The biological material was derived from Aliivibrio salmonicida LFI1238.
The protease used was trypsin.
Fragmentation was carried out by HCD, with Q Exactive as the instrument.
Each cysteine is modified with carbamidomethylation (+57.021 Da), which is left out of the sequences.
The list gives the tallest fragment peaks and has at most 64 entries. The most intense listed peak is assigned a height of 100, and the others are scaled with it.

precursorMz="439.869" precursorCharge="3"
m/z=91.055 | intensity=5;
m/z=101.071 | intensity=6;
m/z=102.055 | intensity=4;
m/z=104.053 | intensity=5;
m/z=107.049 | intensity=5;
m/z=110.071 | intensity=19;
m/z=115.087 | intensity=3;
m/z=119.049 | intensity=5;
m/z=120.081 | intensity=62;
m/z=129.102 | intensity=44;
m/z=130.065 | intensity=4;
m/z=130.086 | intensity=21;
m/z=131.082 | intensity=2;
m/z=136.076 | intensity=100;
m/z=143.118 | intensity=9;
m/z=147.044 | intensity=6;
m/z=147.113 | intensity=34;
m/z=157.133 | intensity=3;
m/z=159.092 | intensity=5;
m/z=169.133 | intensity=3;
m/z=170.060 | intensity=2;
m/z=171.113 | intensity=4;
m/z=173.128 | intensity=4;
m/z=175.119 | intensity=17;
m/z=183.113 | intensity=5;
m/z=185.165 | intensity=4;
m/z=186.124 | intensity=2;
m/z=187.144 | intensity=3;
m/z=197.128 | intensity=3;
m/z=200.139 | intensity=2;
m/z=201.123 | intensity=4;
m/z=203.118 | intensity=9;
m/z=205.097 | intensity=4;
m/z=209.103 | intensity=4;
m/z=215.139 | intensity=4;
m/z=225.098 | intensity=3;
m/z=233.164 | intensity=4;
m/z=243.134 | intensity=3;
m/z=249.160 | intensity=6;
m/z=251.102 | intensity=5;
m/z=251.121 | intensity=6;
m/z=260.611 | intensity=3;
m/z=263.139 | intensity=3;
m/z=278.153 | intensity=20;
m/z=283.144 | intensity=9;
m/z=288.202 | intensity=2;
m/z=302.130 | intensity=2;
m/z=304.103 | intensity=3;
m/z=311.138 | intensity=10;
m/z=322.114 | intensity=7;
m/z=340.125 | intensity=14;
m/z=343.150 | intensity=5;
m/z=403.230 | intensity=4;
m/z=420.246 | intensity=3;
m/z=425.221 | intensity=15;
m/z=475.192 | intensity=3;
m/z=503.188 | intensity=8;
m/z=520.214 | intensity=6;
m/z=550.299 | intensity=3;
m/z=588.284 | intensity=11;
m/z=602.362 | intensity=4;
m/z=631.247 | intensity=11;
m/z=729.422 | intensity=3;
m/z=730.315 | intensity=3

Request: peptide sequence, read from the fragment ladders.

Converting the precursor at m/z 439.869 (3+) to neutral mass gives 1316.585 Da.

y series, read from the C-terminus, beginning at water plus a proton (19.018):
y1 147.113: +128.095 = K
y2 278.153: +131.040 = M
y3 425.221: +147.068 = F
y4 588.284: +163.063 = Y
Remaining mass between the last y ion and MH+: 729.31 = an unassigned stretch

Beginning at a proton (1.007), read the b ions from the N-terminus:
b? 340.125: +339.118 = an unassigned stretch
b? 503.188: +163.063 = Y
b? 631.247: +128.059 = Q
b? 730.315: +99.068 = V

Putting the steps together: <339.118>YQVYFMK. This is not a full sequence.

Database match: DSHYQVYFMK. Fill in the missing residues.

Gap 339.118 -> DSH (339.118)
Peptide mass: 1316.586 Da (calculated).

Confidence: high
Annotation:
m/z 147.113: y1+
m/z 278.153: y2+
m/z 425.221: y3+
m/z 588.284: y4+
m/z 340.125: b3+
m/z 503.188: b4+
m/z 631.247: b5+
m/z 730.315: b6+
m/z 129.102: y1-H2O+
m/z 130.086: y1-NH3+
m/z 322.114: b3-H2O+
m/z 475.192: a4+
m/z 225.098: int SH
m/z 263.139: int VY
m/z 283.144: int YF-CO
m/z 311.138: int YF
m/z 101.071: immonium Q
m/z 104.053: immonium M
m/z 110.071: immonium H
m/z 120.081: immonium F
m/z 136.076: immonium Y